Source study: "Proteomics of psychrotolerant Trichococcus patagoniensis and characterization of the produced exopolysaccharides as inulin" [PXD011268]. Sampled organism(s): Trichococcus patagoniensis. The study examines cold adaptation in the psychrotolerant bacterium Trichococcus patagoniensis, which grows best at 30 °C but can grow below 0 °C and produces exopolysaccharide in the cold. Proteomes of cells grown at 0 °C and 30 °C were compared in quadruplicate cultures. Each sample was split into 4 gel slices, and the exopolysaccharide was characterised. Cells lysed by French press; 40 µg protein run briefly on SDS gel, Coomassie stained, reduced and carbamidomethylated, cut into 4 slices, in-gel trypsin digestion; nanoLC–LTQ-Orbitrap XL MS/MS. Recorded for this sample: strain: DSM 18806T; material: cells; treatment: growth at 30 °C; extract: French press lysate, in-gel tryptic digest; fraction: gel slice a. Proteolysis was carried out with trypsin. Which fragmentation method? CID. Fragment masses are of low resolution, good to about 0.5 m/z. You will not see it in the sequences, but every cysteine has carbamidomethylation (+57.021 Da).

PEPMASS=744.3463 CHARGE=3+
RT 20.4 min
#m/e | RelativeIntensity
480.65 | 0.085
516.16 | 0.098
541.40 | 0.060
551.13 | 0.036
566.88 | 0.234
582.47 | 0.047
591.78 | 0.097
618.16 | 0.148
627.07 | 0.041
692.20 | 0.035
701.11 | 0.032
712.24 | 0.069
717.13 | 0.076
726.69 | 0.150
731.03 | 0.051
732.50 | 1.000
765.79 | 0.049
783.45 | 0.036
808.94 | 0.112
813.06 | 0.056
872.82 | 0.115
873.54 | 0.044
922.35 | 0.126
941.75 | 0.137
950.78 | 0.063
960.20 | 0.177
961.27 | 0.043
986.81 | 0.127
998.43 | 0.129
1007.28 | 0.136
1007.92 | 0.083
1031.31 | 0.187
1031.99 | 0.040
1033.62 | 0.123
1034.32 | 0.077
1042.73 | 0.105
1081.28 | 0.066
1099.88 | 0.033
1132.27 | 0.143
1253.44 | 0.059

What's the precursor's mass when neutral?
The expression (m/z − 1.00728) × 3 evaluates to 2230.017 Da.

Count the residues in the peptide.
19 amino acid residues.

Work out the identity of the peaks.
551.13 [y5]; 813.06 [y7 +M[+15.9949]D]; 960.20 [y8 +M[+15.9949]]; 480.65 [y8 2+]; 1031.31 [y9 +A]; 516.16 [y9 2+]; 1132.27 [y10 +T]; 566.88 [y10 2+]; 808.94 [y14 2+]; 872.82 [y15 2+ +Q]; 922.35 [y16 2+ +V]; 986.81 [y17 2+ +E]; 783.45 [b13 2+]; 950.78 [b16 2+ +DGY]; 1007.28 [b17 2+ +I]; 591.78 [b10-H2O 2+]; 1253.44 [b11-H2O]; 941.75 [b16-H2O 2+]; 998.43 [b17-H2O 2+]; 961.27 [y8 M+1]

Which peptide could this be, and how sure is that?
EEEVQKENLTAM[+15.9949]M[+15.9949]DGYIAK 0.99